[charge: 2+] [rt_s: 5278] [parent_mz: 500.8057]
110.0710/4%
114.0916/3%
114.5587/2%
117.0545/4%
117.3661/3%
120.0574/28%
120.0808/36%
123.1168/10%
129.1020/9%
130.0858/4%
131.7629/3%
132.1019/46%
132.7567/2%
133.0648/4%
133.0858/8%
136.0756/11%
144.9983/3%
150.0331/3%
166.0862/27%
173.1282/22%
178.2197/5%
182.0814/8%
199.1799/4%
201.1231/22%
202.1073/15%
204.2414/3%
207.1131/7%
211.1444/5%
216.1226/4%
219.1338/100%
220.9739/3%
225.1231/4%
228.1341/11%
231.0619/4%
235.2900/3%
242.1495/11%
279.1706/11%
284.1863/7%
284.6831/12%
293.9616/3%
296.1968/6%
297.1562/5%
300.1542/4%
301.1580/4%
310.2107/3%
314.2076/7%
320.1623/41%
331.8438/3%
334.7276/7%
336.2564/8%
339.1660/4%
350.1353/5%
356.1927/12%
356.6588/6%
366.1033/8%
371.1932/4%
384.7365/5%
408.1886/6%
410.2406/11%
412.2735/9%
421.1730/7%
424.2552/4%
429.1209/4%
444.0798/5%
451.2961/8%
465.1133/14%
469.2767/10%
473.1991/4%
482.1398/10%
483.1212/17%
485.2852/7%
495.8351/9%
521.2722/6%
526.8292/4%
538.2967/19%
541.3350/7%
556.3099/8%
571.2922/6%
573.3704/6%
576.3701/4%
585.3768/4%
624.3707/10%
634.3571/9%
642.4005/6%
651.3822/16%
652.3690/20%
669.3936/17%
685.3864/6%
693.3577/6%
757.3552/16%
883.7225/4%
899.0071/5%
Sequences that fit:
  IQNLSLISL, leaning, 75%
  LQNLSLLSL, doubtful, 20%
The sequence fits with Ile and with Leu.
Neutral mass: 999.597 Da
Peak annotations (first sequence): 114.0916 -> y1-18 | 132.1019 -> y1 | 201.1231 -> y2-18 | 219.1338 -> y2 | 225.1231 -> b2-17 | 242.1495 -> b2 | 314.2076 -> y3-18 | 339.1660 -> b3-17 | 356.1927 -> b3 | 469.2767 -> b4 | 538.2967 -> b5-18 | 556.3099 -> b5 | 651.3822 -> b6-18 | 652.3690 -> b6-17 | 669.3936 -> b6

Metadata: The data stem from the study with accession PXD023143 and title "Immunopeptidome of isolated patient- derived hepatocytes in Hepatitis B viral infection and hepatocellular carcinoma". The sample derives from Homo sapiens. Recorded for this sample: extract: HLA-I bound peptides (immunoprecipitation). Peptides analyzed as is, no protease digest. The spectra come from Orbitrap Fusion Lumos, and fragmentation was by HCD.